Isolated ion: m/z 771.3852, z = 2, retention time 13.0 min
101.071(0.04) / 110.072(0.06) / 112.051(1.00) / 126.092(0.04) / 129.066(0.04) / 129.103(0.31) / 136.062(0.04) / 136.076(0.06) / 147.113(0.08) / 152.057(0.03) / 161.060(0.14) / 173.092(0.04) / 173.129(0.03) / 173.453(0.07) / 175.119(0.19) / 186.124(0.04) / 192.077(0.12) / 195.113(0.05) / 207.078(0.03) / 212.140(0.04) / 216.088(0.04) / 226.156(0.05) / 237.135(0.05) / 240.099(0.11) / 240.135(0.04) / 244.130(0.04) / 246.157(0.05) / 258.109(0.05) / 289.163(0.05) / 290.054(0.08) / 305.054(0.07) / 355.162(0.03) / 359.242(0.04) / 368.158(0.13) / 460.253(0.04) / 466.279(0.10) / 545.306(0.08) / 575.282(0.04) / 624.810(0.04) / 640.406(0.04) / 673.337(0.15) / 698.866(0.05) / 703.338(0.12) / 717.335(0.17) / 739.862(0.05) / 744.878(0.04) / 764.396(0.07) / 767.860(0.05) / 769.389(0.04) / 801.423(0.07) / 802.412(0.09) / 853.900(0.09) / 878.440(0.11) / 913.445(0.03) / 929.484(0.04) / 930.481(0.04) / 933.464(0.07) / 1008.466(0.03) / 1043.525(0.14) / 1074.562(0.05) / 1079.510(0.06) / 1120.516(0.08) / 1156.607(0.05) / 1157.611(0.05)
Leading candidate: EQQLNQQQGEIAR
Est. probability: 99%
Mods: none
Calculated monoisotopic mass: 1540.7594 Da
Precursor error: -2.3 ppm
Share of listed intensity explained: 20%
Measured neutral mass: 1540.756 Da
Order not shown by the fragments: E1-Q2, G9-E10
Peak identities: [(175.119, "y(1)"), (1043.525, "y(9)"), (368.158, "b(3)-H2O"), (240.099, "b(2)-H2O"), (545.306, "y(5)"), (801.423, "y(7)"), (1157.611, "y(10) iso1"), (1156.607, "y(10)"), (246.157, "y(2)"), (258.109, "b(2)"), (930.481, "y(8) iso1"), (929.484, "y(8)"), (359.242, "y(3)"), (101.071, "immonium Q")]

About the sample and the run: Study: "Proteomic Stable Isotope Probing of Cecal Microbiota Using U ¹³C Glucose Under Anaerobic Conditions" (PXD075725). Conditions of this sample: organism: mouse cecal microbiota; treatment: 100% U-13C glucose labelling; medium: deoxygenated M9 medium with 0.3 g/L sodium thioglycolate; setting: anaerobic incubation. The proteins had been digested by trypsin. These are HCD spectra acquired on Orbitrap Fusion Lumos.